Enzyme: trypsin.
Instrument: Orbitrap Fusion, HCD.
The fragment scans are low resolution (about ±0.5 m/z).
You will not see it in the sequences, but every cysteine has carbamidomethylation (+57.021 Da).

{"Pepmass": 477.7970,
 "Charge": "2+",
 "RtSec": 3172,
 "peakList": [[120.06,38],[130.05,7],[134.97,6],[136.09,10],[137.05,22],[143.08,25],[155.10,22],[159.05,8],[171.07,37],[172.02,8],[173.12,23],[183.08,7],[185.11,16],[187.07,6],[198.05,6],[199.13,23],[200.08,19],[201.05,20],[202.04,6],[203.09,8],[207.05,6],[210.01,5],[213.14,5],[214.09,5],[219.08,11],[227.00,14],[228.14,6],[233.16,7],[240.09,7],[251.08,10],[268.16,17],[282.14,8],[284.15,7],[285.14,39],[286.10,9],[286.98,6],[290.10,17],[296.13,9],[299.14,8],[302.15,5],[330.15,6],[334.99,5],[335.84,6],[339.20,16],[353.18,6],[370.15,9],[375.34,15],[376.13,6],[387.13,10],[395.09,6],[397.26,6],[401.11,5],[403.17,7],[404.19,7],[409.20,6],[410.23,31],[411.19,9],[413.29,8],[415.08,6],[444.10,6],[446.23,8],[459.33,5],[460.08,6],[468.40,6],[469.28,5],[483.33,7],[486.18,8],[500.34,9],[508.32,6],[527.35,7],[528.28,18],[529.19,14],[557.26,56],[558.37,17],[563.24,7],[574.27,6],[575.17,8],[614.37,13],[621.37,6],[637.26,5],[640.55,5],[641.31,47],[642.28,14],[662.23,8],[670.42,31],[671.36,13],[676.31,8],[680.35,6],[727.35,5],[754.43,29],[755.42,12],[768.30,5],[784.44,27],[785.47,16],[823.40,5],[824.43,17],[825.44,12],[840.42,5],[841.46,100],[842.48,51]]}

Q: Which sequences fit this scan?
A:
* LGNLFAALK(+8), probability 0.99

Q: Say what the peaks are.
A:
- y(8), 841.46
- y(5), 557.26
- y(8) iso1, 842.48
- b(3), 285.14
- imm F, 120.06
- b(2), 171.07
- y(6), 670.42
- y(4), 410.23
- y(7), 784.44
- a(2), 143.08
- y(1)-H2O, 137.05
- y(1), 155.10
- b(5)-NH3, 528.28
- y(5) iso1, 558.37
- y(2), 268.16
- y(8)-NH3, 824.43
- y(7) iso1, 785.47
- y(3), 339.20
- y(6) iso1, 671.36
- y(4) iso1, 411.19
- b(5)-H2O, 527.35

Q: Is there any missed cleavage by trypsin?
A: Zero missed sites.